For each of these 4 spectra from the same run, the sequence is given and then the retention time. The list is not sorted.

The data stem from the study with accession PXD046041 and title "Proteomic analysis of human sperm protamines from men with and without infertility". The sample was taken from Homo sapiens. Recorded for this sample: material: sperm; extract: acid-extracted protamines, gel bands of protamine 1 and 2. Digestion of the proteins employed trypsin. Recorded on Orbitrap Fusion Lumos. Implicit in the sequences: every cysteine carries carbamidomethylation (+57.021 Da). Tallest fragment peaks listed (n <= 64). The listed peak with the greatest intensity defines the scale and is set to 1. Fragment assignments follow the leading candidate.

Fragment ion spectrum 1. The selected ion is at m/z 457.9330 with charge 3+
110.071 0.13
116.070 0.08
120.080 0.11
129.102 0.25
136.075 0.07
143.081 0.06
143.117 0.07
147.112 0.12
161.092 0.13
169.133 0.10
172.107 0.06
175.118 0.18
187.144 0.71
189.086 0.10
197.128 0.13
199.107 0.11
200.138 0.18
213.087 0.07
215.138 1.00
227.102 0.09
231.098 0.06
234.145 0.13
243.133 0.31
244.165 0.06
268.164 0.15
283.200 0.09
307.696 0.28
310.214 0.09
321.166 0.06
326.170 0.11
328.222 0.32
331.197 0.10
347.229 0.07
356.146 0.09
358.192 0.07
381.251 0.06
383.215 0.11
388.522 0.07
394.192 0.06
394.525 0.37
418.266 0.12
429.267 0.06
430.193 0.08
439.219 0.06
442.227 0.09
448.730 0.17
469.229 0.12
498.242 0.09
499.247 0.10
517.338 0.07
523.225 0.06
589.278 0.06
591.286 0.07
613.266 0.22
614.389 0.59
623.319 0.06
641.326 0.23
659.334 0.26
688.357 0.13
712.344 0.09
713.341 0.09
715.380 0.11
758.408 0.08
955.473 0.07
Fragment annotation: 147.112 -> y1 +K; 234.145 -> y2 +S; 347.229 -> y3 +L; 418.266 -> y4 +A; 517.338 -> y5 +V; 614.389 -> y6 +P; 307.696 -> y6²⁺; 659.334 -> b7; 758.408 -> b8 +V; 129.102 -> y1-H2O; 199.107 -> b4-NH3²⁺; 641.326 -> b7-H2O; 321.166 -> b7-H2O²⁺; 268.164 -> int. PVA; 381.251 -> int. PVAL; 430.193 -> int. PSTGS
Sequence: KTPSTGSVPVALSK
Assignment confidence: high, 99%
Eluted at 14.4 min

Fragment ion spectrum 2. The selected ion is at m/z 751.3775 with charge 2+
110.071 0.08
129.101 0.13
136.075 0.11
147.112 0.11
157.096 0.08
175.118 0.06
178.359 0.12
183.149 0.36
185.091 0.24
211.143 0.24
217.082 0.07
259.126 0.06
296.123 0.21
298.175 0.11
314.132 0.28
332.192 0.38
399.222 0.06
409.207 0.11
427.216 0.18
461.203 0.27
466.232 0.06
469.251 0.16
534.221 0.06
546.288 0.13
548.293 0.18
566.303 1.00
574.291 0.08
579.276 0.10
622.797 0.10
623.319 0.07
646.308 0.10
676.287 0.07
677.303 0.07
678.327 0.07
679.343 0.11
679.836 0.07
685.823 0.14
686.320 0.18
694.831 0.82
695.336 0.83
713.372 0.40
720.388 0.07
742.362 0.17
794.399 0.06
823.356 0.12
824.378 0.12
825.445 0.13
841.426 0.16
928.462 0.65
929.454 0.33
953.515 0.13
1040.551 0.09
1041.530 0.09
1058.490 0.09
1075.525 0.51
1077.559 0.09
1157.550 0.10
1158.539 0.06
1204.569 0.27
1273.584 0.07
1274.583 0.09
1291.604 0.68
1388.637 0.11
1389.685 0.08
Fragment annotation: 147.112 -> y1 +K; 332.192 -> y3 +GQ; 469.251 -> y4 +H; 566.303 -> y5 +P; 713.372 -> y6 +F; 841.426 -> y7 +Q; 928.462 -> y8 +S; 1075.525 -> y9 +F; 1204.569 -> y10 +E; 1291.604 -> y11 +S; 646.308 -> y11²⁺; 1388.637 -> y12 +P; 694.831 -> y12²⁺; 211.143 -> b2 +LP; 298.175 -> b3 +S; 427.216 -> b4 +E; 574.291 -> b5 +F; 678.327 -> b12²⁺; 129.101 -> y1-H2O; 1058.490 -> y9-NH3; 1273.584 -> y11-H2O; 1274.583 -> y11-NH3; 685.823 -> y12-H2O²⁺; 686.320 -> y12-NH3²⁺; 409.207 -> b4-H2O; 183.149 -> a2; 399.222 -> a4; 546.288 -> a5; 742.362 -> p-H2O²⁺; 157.096 -> int. PS-CO; 185.091 -> int. PS; 217.082 -> int. SE; 296.123 -> int. PSE-H2O; 314.132 -> int. PSE; 461.203 -> int. PSEF; 676.287 -> int. PSEFSQ; 110.071 -> immonium H; 695.336 -> y12²⁺+i
Sequence: LPSEFSQFPHGQK
Assignment confidence: high, 99%
Eluted at 17.8 min

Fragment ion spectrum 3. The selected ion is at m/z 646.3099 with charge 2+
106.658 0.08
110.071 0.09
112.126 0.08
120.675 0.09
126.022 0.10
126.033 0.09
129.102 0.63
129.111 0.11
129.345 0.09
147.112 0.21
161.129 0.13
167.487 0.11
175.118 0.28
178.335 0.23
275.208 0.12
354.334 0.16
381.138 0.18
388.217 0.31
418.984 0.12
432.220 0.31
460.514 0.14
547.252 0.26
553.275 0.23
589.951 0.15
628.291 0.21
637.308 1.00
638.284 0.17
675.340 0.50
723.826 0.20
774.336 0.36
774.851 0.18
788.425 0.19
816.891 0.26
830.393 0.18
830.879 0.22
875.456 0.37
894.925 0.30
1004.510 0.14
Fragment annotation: 175.118 -> y1 +R; 432.220 -> y3 +QE; 547.252 -> y4 +D; 675.340 -> y5 +K; 788.425 -> y6 +I; 875.456 -> y7 +S; 1004.510 -> y8 +E; 553.275 -> y9²⁺ +T; 637.308 -> p-H2O²⁺
Sequence: EGTESIKDQER
Assignment confidence: high, 99%
Eluted at 11.3 min

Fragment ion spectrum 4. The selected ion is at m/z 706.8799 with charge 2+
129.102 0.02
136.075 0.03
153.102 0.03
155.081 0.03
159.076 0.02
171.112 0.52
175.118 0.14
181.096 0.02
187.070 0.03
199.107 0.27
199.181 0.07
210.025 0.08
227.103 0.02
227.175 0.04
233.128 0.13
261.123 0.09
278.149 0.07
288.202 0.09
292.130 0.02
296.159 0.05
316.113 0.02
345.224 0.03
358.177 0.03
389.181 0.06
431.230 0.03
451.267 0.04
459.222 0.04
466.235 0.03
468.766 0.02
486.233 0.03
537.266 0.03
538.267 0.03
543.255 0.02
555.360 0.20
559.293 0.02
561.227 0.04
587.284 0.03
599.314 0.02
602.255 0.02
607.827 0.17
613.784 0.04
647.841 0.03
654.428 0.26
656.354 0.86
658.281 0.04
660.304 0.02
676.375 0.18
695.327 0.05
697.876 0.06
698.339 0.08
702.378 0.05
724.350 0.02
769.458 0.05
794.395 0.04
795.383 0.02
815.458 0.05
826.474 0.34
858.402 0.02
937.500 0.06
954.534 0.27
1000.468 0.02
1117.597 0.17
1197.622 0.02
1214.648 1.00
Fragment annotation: 175.118 -> y1 +R; 288.202 -> y2 +I; 345.224 -> y3 +G; 555.360 -> y5 +PL; 654.428 -> y6 +V; 769.458 -> y7 +D; 826.474 -> y8 +G; 954.534 -> y9 +Q; 1117.597 -> y10 +Y; 1214.648 -> y11 +P; 607.827 -> y11²⁺; 656.354 -> y12²⁺ +P; 199.107 -> b2 +TP; 296.159 -> b3 +P; 459.222 -> b4 +Y; 587.284 -> b5 +Q; 858.402 -> b8 +GDV; 937.500 -> y9-NH3; 468.766 -> y9-H2O²⁺; 1197.622 -> y11-NH3; 599.314 -> y11-NH3²⁺; 647.841 -> y12-NH3²⁺; 181.096 -> b2-H2O; 278.149 -> b3-H2O; 171.112 -> a2; 431.230 -> a4; 697.876 -> p-H2O²⁺; 233.128 -> int. PY-CO; 261.123 -> int. PY; 292.130 -> int. YQ; 358.177 -> int. PPY; 389.181 -> int. PYQ; 486.233 -> int. PPYQ; 543.255 -> int. PPYQG; 561.227 -> int. PYQGD; 658.281 -> int. PPYQGD; 136.075 -> immonium Y
Sequence: TPPYQGDVPLGIR
Assignment confidence: high, 99%
Eluted at 20.4 min